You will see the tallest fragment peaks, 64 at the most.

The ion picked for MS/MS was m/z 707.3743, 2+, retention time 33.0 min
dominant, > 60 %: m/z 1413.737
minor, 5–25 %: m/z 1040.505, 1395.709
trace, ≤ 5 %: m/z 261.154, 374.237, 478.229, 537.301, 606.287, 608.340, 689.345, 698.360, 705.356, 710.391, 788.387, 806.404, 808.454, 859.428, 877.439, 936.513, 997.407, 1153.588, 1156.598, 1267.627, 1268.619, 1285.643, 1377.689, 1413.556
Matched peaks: 261.154 is y2 +NK; 374.237 is y3 +L; 537.301 is y4 +Y; 608.340 is y5 +A; 808.454 is y7 +VT; 936.513 is y8 +Q; 1156.598 is y10 +GY; 1285.643 is y11 +E; 478.229 is b4; 606.287 is b5 +Q; 705.356 is b6 +V; 806.404 is b7 +T; 877.439 is b8 +A; 1040.505 is b9 +Y; 1153.588 is b10 +L; 1267.627 is b11 +N; 1268.619 is y11-NH3; 788.387 is b7-H2O; 859.428 is b8-H2O; 698.360 is p-H2O++; 1413.737 is p
Peptide call: KEGYQVTAYLNK [99%]
Modifications: none
Chemical formula: C64H100N16O20
Mass error: +2.9 ppm
Intensity explained: 91%
Cleavages seen: 10 of 11
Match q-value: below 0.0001
Order taken from the database: G3-Y4

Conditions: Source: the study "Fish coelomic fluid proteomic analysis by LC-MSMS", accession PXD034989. For digestion, trypsin was used. The mass spectrometer was timsTOF Pro.